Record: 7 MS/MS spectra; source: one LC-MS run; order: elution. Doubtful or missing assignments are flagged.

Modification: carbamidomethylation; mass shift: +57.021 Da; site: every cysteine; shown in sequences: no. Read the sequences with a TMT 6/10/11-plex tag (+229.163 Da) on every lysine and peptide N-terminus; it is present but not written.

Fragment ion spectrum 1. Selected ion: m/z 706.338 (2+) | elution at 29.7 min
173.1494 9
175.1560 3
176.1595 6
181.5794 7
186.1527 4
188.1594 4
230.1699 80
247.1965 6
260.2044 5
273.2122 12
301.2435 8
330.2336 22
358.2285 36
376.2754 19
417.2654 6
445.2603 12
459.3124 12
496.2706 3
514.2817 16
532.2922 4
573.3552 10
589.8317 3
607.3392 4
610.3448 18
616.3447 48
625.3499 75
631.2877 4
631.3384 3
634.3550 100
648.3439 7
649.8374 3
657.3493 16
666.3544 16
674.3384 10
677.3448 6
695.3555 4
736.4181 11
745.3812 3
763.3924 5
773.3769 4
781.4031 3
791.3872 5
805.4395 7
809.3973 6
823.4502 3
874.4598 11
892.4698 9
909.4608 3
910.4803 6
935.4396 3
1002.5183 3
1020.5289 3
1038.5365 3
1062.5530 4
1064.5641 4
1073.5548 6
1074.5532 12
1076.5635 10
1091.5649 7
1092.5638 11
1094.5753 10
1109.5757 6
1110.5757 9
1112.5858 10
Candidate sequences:
#1 QSS[+79.9663]YNM[+15.9949]K: fairly high, 90%
#2 QSSY[+79.9663]NM[+15.9949]K: very low, 5%
The site of the modification is ambiguous.
Observed mass: 1410.661 Da
Ions assigned (first sequence): y1 at 376.2754; b1 at 358.2285; b2 at 445.2603; y2-CH4SO at 459.3124; y3-CH4SO at 573.3552; y4-CH4SO at 736.4181; b3-H3PO4 at 514.2817; b4-H3PO4 at 677.3448; b5-H3PO4 at 791.3872; a1 at 330.2336; a2 at 417.2654; precursor-H3PO4²⁺ at 657.3493; precursor-CH4SO²⁺ at 674.3384; intact tag at 230.1699

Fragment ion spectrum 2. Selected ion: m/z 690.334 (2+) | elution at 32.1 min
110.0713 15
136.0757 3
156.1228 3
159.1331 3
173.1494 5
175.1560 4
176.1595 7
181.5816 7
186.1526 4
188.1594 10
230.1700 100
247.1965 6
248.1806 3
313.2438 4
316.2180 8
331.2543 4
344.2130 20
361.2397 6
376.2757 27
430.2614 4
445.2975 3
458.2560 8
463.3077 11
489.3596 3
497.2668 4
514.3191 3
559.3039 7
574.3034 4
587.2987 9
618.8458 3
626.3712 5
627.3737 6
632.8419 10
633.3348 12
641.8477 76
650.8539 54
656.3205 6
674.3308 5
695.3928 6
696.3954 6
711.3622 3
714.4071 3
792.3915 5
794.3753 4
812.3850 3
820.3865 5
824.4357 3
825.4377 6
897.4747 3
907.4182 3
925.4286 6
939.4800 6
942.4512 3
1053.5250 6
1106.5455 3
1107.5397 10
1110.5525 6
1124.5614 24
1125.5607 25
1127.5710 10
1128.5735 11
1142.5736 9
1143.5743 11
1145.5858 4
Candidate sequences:
#1 NNES[+79.9663]YSK: high, 98%
Observed mass: 1378.653 Da
Ions assigned: y1 at 376.2757; y2 at 463.3077; y3 at 626.3712; b1 at 344.2130; b2 at 458.2560; b3 at 587.2987; y2-H2O at 445.2975; y4-H3PO4 at 695.3928; y5-H3PO4 at 824.4357; b4-H3PO4 at 656.3205; a1 at 316.2180; a2 at 430.2614; a3 at 559.3039; Y immonium at 136.0757; intact tag at 230.1700

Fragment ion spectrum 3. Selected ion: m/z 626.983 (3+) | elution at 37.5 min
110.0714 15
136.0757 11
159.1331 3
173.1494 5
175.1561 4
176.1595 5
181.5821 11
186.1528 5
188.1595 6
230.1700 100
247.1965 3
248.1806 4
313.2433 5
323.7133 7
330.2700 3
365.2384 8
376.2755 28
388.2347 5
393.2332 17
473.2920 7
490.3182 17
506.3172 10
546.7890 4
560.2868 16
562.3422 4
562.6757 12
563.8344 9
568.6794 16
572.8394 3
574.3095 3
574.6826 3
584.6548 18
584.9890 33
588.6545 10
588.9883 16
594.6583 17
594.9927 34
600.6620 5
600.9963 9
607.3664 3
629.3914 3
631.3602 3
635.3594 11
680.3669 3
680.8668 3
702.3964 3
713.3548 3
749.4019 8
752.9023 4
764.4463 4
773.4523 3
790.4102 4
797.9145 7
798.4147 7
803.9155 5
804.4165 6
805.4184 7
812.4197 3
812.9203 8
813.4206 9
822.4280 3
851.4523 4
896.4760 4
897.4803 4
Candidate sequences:
#1 YIENTS[+79.9663]SERNK: low, 40%
#2 YIENTSS[+79.9663]ERNK: very low, 35%
#3 YIENT[+79.9663]SSERNK: very low, 25%
The site of the modification is ambiguous.
Observed mass: 1877.927 Da
Ions assigned (first sequence): y1 at 376.2755; y2 at 490.3182; y3²⁺ at 323.7133; y4²⁺ at 388.2347; b1 at 393.2332; b2 at 506.3172; b3 at 635.3594; b4 at 749.4019; y2-NH3 at 473.2920; y3-NH3 at 629.3914; a1 at 365.2384; a3 at 607.3664; Y immonium at 136.0757; intact tag at 230.1700

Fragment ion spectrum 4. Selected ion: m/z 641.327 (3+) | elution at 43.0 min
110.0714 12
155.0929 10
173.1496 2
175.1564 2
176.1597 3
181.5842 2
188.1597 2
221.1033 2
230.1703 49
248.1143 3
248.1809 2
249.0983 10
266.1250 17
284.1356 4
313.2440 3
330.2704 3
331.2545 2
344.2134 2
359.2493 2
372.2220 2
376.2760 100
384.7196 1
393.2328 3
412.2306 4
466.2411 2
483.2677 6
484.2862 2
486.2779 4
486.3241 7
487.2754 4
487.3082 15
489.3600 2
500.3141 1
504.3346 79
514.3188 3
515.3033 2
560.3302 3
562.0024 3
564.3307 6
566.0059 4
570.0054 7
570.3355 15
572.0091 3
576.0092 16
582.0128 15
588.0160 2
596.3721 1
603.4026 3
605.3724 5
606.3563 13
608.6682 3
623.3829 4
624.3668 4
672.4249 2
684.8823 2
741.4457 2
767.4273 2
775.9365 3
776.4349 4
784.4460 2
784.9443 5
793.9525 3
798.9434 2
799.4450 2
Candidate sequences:
#1 NRERLS[+79.9663]SS[+79.9663]NLK: low, 55%
#2 NRERLS[+79.9663]S[+79.9663]SNLK: very low, 35%
#3 NRERLSS[+79.9663]S[+79.9663]NLK: very low, 10%
The site of the modification is ambiguous.
Observed mass: 1920.959 Da
Ions assigned (first sequence): y1 at 376.2760; y2 at 489.3600; y3 at 603.4026; b1 at 344.2134; b2 at 500.3141; b4²⁺ at 393.2328; y1-NH3 at 359.2493; y4-H3PO4 at 672.4249; b4-NH3²⁺ at 384.7196; b6-H3PO4²⁺ at 484.2862; precursor-H3PO4³⁺ at 608.6682; intact tag at 230.1703

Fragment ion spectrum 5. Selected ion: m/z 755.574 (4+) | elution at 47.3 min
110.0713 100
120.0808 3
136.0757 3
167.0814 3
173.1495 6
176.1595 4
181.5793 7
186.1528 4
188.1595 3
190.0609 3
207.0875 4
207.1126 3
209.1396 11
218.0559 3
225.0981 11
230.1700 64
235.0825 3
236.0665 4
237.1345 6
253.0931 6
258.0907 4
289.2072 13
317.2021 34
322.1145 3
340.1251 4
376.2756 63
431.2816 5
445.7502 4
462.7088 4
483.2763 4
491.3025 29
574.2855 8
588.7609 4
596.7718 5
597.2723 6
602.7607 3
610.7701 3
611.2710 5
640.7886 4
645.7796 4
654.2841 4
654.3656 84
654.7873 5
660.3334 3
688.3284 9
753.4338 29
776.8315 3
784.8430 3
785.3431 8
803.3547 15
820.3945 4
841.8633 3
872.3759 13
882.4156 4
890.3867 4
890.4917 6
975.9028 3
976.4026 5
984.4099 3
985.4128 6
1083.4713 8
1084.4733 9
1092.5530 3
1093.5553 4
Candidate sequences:
#1 SPCNDS[+79.9663]PNHSFNNM[+15.9949]SDHVYDK: medium, 80%
#2 SPCNDSPNHS[+79.9663]FNNM[+15.9949]SDHVYDK: very low, 15%
The site of the modification is ambiguous.
Observed mass: 3018.267 Da
Ions assigned (first sequence): y1 at 376.2756; y2 at 491.3025; y3 at 654.3656; y4 at 753.4338; y5 at 890.4917; y5²⁺ at 445.7502; y7 at 1092.5530; b1 at 317.2021; b3 at 574.2855; b4 at 688.3284; b5 at 803.3547; b5-H2O at 785.3431; b6-H3PO4 at 872.3759; b8-H3PO4 at 1083.4713; b9-H3PO4²⁺ at 610.7701; b10-H3PO4²⁺ at 654.2841; b12-H3PO4²⁺ at 784.8430; b13-H3PO4²⁺ at 841.8633; a1 at 289.2072; a4 at 660.3334; int(HS-H2O) at 207.0875; int(HV-CO) at 209.1396; int(HS) at 225.0981; int(HV) at 237.1345; int(DH) at 253.0931; int(PC) at 258.0907; int(SDH-H2O) at 322.1145; int(SDH) at 340.1251; H immonium at 110.0713; F immonium at 120.0808; Y immonium at 136.0757; intact tag at 230.1700; b10-H3PO4²⁺ M+1 at 654.7873; b8-H3PO4 M+1 at 1084.4733; y7 M+1 at 1093.5553

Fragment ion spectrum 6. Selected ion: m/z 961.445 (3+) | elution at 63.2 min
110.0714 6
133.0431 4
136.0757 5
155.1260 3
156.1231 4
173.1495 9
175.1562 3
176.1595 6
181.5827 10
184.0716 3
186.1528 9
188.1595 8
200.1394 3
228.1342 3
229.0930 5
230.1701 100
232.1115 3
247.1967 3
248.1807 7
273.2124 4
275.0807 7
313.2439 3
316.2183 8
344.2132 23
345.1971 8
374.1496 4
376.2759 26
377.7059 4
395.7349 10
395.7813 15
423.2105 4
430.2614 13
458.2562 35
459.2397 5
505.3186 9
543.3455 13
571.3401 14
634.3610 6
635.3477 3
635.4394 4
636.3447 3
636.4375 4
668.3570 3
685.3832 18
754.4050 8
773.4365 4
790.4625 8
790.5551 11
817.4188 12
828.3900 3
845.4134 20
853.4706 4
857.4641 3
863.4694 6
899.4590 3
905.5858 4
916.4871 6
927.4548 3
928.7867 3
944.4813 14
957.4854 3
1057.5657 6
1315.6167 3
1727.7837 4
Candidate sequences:
#1 NNINCVIT[+79.9663]TNNCYSDREEK: low, 45%
#2 NNINCVITT[+79.9663]NNCYSDREEK: low, 45%
#3 NNINCVITTNNCYS[+79.9663]DREEK: very low, 5%
The site of the modification is ambiguous.
Observed mass: 2881.313 Da
Ions assigned (first sequence): y1 at 376.2759; y2 at 505.3186; y3 at 634.3610; y4 at 790.4625; y4²⁺ at 395.7349; y8 at 1315.6167; b1 at 344.2132; b2 at 458.2562; b3 at 571.3401; b4 at 685.3832; b5 at 845.4134; b6 at 944.4813; b7 at 1057.5657; y4-NH3 at 773.4365; y12-H3PO4 at 1727.7837; b4-NH3 at 668.3570; b5-NH3 at 828.3900; b6-NH3 at 927.4548; a1 at 316.2183; a2 at 430.2614; a3 at 543.3455; a5 at 817.4188; a6 at 916.4871; precursor-H3PO4³⁺ at 928.7867; int(NI-CO) at 200.1394; int(NI) at 228.1342; int(NN) at 229.0930; int(NC) at 275.0807; int(NCV) at 374.1496; C(cam) immonium at 133.0431; Y immonium at 136.0757; intact tag at 230.1701

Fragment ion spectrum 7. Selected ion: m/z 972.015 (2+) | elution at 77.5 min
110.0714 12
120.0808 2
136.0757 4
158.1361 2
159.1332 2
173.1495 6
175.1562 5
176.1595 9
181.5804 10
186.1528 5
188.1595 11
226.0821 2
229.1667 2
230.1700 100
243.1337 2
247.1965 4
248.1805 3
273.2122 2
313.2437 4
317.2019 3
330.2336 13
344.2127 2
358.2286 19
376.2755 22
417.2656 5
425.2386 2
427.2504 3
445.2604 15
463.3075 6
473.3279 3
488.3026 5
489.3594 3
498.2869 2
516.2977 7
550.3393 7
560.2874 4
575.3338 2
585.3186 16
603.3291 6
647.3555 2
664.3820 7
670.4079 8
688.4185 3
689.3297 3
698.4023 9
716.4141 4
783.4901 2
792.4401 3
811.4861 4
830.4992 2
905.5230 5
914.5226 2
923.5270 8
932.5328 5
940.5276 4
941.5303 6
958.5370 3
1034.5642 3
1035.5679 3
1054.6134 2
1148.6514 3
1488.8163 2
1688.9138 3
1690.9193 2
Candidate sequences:
#1 QSAS[+79.9663]IIELQNSSK: high, 99%
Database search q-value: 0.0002; Observed mass: 1942.015 Da
Ions assigned: y1 at 376.2755; y2 at 463.3075; y3 at 550.3393; y4 at 664.3820; y5 at 792.4401; y6 at 905.5230; y7 at 1034.5642; b1 at 358.2286; b2 at 445.2604; b3 at 516.2977; y4-NH3 at 647.3555; b2-H2O at 427.2504; b3-H2O at 498.2869; b4-H3PO4 at 585.3186; b5-H3PO4 at 698.4023; b6-H3PO4 at 811.4861; b7-H3PO4 at 940.5276; a1 at 330.2336; a2 at 417.2656; a3 at 488.3026; intact tag at 230.1700; y7 M+1 at 1035.5679

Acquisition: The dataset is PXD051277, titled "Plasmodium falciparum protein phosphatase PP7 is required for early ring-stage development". Organism: Plasmodium falciparum 3D7. Digest: trypsin. Measured on Orbitrap Eclipse (HCD).